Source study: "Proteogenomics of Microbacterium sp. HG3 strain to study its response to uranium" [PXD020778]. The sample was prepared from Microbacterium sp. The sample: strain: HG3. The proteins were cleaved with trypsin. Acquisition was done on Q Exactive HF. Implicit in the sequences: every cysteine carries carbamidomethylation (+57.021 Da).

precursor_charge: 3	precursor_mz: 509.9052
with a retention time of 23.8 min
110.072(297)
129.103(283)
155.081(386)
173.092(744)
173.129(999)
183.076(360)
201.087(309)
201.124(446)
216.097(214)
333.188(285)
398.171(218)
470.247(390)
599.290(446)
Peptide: EAGASLDDAVEHGTR
How sure: 90%
Modified residues: none
Formula: C61H98N20O26
Calculated mass: 1526.6961 Da
Precursor mass error: -1.5 ppm
Cleavages seen: 4 of 14
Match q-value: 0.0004
Order not shown by the fragments: E1-A2, G3-V10, G13-R15
Ions assigned: 110.072 -> immonium H | 173.092 -> a2 | 173.129 -> int SL-28 | 183.076 -> b2-18 | 201.087 -> b2 | 201.124 -> int SL | 216.097 -> int GAS | 333.188 -> y3 | 398.171 -> b5-18 | 470.247 -> y4 | 599.290 -> y5